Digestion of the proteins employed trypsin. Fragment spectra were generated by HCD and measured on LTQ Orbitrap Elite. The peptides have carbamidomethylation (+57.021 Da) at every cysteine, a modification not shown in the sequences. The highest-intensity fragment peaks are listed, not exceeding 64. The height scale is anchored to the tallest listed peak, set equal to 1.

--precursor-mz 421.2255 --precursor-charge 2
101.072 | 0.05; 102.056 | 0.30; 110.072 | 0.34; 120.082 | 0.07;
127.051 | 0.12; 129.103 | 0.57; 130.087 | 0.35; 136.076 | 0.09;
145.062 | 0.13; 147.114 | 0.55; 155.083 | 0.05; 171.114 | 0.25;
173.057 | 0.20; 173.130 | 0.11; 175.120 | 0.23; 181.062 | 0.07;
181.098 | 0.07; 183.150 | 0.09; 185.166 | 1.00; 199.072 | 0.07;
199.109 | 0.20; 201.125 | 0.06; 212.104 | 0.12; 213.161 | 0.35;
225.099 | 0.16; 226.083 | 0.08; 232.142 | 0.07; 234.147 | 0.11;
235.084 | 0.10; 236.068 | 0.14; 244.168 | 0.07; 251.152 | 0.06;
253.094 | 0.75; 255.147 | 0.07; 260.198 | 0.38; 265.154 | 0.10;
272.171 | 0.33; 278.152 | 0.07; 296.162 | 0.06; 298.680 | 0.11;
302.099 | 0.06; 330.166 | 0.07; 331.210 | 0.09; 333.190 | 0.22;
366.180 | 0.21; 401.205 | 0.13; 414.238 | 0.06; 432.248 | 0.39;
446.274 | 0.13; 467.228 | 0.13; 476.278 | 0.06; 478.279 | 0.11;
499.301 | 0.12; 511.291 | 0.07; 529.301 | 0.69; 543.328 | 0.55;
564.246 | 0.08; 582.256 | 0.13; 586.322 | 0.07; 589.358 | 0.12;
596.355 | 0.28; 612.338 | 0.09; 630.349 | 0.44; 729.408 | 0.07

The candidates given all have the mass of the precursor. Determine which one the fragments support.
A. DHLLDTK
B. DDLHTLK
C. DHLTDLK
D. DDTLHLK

Option C, DHLTDLK. The matched b and y ions number 5 for A, 3 for B, 8 for C and 3 for D.

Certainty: 99%
Annotation: 110.07 is Imm-H, 129.10 is y1-H2O, 130.09 is y1-NH3, 147.11 is y1, 225.10 is a2, 235.08 is b2-H2O, 253.09 is b2, 260.20 is y2, 330.17 is int(LTD), 366.18 is b3, 467.23 is b4, 476.28 is y4, 564.25 is b5-H2O, 582.26 is b5, 589.36 is y5